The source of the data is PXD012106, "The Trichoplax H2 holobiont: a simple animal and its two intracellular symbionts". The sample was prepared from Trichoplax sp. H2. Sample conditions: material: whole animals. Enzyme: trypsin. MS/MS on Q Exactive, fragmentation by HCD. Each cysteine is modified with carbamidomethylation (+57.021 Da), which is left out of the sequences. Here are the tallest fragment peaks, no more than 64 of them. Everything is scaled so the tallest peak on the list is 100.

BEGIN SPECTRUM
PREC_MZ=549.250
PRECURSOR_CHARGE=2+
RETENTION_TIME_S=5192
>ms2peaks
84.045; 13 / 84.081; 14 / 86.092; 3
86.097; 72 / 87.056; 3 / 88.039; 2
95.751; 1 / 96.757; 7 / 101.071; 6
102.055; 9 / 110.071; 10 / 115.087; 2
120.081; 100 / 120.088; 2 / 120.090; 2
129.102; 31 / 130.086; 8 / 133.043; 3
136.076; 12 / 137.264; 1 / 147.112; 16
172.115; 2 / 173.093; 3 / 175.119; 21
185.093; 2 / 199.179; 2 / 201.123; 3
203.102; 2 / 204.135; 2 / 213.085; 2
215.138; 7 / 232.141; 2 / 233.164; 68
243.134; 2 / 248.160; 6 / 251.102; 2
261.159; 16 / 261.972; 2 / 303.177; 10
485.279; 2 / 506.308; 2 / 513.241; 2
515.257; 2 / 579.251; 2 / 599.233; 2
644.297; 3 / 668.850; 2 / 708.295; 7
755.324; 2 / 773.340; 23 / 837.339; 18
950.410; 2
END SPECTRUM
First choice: FLEEM(ox)EQR, 99%
Modifications: oxidation on M5 | Molecular formula: C46H72N12O17S | Calculated mass: 1096.4859 Da | Bonds covered: 6 of 7 | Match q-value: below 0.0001 | Residues whose order the peaks leave open: M5-E6
Interpreted peaks: imm F (120.081) | imm L/I (86.097) | a2 (233.164) | y6-CH4SO (773.340) | y1 (175.119) | y6 (837.339) | b2 (261.159) | imm E-H2O (84.045) | y2 (303.177) | imm E (102.055) | y5 (708.295) | int LE-CO (215.138) | imm Q (101.071) | y5-CH4SO (644.297) | int LE (243.134) | y4 (579.251) | y4-CH4SO (515.257) | y7 (950.410)